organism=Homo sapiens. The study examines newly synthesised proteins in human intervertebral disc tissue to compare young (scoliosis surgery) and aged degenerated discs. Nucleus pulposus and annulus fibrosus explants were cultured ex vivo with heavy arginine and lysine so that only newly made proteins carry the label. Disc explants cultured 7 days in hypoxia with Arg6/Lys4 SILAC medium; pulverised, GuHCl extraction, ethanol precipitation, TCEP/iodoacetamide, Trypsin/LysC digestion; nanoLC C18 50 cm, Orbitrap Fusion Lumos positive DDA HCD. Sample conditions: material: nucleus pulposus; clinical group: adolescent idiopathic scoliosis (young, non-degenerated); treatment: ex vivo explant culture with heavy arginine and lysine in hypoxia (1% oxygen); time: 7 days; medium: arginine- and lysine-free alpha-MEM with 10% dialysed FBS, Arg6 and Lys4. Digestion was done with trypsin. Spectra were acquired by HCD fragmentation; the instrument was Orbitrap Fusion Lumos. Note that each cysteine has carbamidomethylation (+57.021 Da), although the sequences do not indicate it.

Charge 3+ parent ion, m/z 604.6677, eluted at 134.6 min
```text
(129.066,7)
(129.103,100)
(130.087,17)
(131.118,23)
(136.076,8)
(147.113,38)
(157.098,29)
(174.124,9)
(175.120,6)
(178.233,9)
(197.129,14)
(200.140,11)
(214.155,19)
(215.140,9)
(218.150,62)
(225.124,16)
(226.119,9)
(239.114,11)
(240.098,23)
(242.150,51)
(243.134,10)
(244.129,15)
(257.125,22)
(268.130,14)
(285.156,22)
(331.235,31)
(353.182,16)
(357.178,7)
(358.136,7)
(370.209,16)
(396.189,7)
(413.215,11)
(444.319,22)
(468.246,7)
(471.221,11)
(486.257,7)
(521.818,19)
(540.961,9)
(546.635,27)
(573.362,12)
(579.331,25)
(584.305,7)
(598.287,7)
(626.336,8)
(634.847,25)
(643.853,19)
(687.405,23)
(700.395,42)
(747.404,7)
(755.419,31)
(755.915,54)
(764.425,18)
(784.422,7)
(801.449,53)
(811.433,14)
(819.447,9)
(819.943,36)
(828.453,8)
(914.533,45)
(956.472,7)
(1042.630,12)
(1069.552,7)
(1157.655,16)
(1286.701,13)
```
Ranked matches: {"(carb)-LQQLEDKLNNELLAK": "75%"}
Matched peaks: 129.103 -> a1 | 218.150 -> y2 | 755.915 -> y13-NH3++ | 801.449 -> y7 | 242.150 -> int. QL | 914.533 -> y8 | 700.395 -> y12++ | 147.113 -> y1 | 819.943 -> y14-NH3++ | 331.235 -> y3 | 755.419 -> y13-H2O++ | 157.098 -> b1 | 579.331 -> y10++ | 634.847 -> y11-H2O++ | 687.405 -> y6 | 444.319 -> y4 | 285.156 -> b2 | 257.125 -> int. QQ | 214.155 -> int. QL-CO | 643.853 -> y11++ | 521.818 -> y9++ | 764.425 -> y13++ | 130.087 -> y1-NH3 | 370.209 -> int. QQL | 225.124 -> int. LE-H2O | 1157.655 -> y10 | 244.129 -> int. DK | 268.130 -> b2-NH3 | 1286.701 -> y11 | 1042.630 -> y9 | 573.362 -> y5 | 413.215 -> b3 | 200.140 -> y2-H2O | 471.221 -> int. LNNE | 243.134 -> int. LE | 819.447 -> y14-H2O++ | 215.140 -> int. LE-CO | 828.453 -> y14++ | 357.178 -> int. NEL | 396.189 -> b3-NH3 | 784.422 -> y7-NH3 | 358.136 -> int. NNE | 486.257 -> int. LEDK